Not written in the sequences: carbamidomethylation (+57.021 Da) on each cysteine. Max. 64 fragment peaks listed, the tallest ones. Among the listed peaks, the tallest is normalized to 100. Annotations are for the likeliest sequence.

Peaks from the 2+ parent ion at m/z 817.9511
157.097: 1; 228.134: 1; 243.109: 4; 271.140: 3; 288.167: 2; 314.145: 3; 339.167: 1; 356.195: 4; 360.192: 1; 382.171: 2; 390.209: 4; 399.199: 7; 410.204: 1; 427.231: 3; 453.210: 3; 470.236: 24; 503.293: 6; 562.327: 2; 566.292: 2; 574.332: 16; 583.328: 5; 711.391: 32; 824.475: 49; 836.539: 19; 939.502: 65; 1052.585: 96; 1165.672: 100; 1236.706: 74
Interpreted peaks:
m/z 390.209: y4
m/z 503.293: y5
m/z 574.332: y6
m/z 711.391: y7
m/z 356.195: y7²⁺
m/z 824.475: y8
m/z 939.502: y9
m/z 1052.585: y10
m/z 1165.672: y11
m/z 1236.706: y12
m/z 157.097: b1
m/z 271.140: b2
m/z 399.199: b3
m/z 470.236: b4
m/z 382.171: b3-NH3
m/z 453.210: b4-NH3
m/z 566.292: b5-NH3
m/z 243.109: int. NQ
m/z 314.145: int. NQA
m/z 427.231: int. NQAL
Ranking:
1. (+43.01)-LNQALLDLHALGSAR, fair, 75%
Neutral mass: 1633.888 Da

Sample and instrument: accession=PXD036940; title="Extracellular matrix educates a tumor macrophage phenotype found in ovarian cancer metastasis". Species of origin: Homo sapiens. The study asks whether the tumor extracellular matrix directly educates tumor-associated macrophage phenotypes in ovarian cancer omental metastasis. Patient metastatic tissues were decellularized, and their ECM composition was profiled by ECM-focused proteomics; these profiles were grouped into ECM composition groups and related to disease score and immune cell counts. Monocytes were then cultured on the decellularized tissues. Sample conditions: clinical group: ovarian cancer metastasis; extract: ECM enrichment, urea solubilization, trypsin digest. The protein sample was treated with trypsin for digestion. The instrument was Q Exactive.